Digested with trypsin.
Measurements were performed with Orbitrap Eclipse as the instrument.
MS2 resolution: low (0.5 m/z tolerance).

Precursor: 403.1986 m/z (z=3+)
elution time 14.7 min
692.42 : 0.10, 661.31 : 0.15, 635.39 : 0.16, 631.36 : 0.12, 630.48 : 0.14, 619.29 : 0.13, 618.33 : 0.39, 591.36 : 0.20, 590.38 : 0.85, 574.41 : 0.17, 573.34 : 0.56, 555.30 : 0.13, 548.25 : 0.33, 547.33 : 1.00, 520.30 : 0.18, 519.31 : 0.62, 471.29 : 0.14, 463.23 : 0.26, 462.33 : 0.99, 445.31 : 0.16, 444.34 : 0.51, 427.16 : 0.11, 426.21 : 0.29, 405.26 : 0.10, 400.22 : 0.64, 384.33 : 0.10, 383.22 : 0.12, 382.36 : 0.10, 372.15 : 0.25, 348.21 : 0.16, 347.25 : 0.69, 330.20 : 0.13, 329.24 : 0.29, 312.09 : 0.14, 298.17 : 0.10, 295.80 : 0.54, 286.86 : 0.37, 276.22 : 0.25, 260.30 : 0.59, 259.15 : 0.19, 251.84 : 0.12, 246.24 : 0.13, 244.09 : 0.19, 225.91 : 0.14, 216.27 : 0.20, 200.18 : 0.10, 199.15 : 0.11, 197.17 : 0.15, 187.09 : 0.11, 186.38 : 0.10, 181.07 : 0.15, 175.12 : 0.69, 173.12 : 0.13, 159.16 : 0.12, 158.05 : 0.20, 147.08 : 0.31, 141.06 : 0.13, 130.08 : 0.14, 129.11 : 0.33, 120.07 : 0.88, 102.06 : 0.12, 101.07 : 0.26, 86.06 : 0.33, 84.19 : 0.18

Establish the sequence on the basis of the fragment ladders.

The 3+ precursor at m/z 403.1986 corresponds to a neutral mass of 1206.574 Da.

y series, read from the C-terminus, beginning at water plus a proton (19.018):
y1 175.12: +156.10 = R
y2 276.22: +101.10 = T
y3 347.25: +71.03 = A
y4 462.33: +115.08 = D
y5 590.38: +128.05 = K/Q
y6 661.31: +70.93 = A
MH+ minus the last y ion: 546.27 = a gap (residues unknown)

The b-ion series, read from the N-terminus, with a start of 1.007 (one proton):
b? 329.24: +328.23 = a gap (residues unknown)
b? 400.22: +70.98 = A
b? 547.33: +147.11 = F
b? 618.33: +71.00 = A

Together the steps give {328.23}AFA(K/Q)DATR, with each open stretch written as its mass.

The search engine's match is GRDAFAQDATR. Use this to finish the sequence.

328.23: GRD, 328.150 by calculation
The whole peptide comes to 1206.574 Da, against 1206.574 measured.

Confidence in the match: 0.99
Peak assignments:
  120.07 immonium F
  175.12 y1
  197.17 b2-NH3
  259.15 y2-NH3
  276.22 y2
  295.80 y5++
  329.24 b3
  347.25 y3
  383.22 b4-NH3
  400.22 b4
  462.33 y4
  463.23 y4 isotope
  547.33 b5
  548.25 b5 isotope
  590.38 y5
  591.36 y5 isotope
  618.33 b6
  619.29 b6 isotope
  661.31 y6